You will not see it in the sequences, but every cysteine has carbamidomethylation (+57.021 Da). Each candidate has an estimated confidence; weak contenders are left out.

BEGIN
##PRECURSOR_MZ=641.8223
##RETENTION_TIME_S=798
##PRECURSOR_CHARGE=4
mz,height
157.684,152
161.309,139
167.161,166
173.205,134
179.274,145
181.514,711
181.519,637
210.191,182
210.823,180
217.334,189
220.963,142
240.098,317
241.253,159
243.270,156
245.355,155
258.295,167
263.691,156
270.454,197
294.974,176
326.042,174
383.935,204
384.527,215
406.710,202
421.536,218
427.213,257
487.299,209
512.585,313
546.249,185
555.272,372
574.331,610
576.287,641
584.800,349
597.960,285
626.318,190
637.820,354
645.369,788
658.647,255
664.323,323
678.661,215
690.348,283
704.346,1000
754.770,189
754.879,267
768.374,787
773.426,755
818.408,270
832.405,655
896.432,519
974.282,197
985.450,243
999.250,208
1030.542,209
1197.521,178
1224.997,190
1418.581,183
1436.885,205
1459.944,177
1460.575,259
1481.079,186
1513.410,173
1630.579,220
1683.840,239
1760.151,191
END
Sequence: SNRPGSGRPGGQQQQQQQASALQR - strong
Modified residues: none | Calculated monoisotopic mass: 2563.2712 Da | Backbone bonds with an ion: 10 of 23 | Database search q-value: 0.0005 | Source protein: RING-type domain-containing protein (CHLRE_07g350900v5, A0A2K3DLA8) | Order not fixed by the main ion series: S1-R8, P9-Q12, A21-R24
Matched peaks:
- 384.527: b12+++
- 406.710: b8++
- 427.213: b13+++
- 487.299: y4
- 512.585: b15+++
- 555.272: b16+++
- 574.331: y5
- 576.287: b12++
- 597.960: b17+++
- 645.369: y6
- 664.323: b19+++
- 704.346: b14++
- 768.374: b15++
- 773.426: y7
- 832.405: b16++
- 896.432: b17++

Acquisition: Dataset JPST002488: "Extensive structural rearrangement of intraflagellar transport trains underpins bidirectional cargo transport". Sample source (organism): Chlamydomonas reinhardtii. Recorded for this sample: strain: CC-4422 (dhc1b-3, mt+); genotype: dhc1b-3 temperature-sensitive dynein-2 heavy chain mutant; material: cilia; treatment: 34 °C for 10 hours, in situ DSSO cross-linking; medium: Tris-acetate-phosphate (TAP); extract: DSSO cross-linked peptides, size exclusion chromatography fraction; fraction: SEC C4. Protein digestion was performed with trypsin. The instrument was Orbitrap Eclipse.